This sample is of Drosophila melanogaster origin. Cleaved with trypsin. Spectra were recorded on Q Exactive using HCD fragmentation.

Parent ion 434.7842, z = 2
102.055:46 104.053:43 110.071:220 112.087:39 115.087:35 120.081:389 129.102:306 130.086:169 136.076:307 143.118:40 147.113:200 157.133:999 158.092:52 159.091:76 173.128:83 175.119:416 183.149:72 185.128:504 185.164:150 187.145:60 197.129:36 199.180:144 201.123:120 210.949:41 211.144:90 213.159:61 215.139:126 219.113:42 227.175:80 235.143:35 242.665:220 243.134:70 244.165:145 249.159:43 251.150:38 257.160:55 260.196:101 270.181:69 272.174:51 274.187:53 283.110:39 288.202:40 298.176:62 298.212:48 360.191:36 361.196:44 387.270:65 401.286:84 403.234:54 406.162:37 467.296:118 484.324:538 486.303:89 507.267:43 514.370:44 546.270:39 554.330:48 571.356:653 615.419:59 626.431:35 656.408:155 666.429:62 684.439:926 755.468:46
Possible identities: {"ALLSPLVR": "99%"}
PTMs: none | Calculated mass: 867.5542 Da | Share of listed intensity explained: 62% | Bond coverage: 6 of 7 | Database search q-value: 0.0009 | Protein's organism: Drosophila melanogaster | Observed mass: 867.554 Da
Interpreted peaks: 175.119 y1; 274.187 y2; 387.270 y3; 484.324 y4; 242.665 y4++; 571.356 y5; 684.439 y6; 185.128 b2; 298.212 b3; 158.092 y1-NH3; 257.160 y2-NH3; 467.296 y4-NH3; 554.330 y5-NH3; 666.429 y6-H2O; 157.133 a2; 173.128 internal-LS-CO; 183.149 internal-PL-CO; 185.164 internal-LV-CO; 199.180 internal-LL-CO; 201.123 internal-LS; 211.144 internal-PL; 213.159 internal-LV; 227.175 internal-LL; 298.176 internal-LSP; 112.087 imm. R-NH3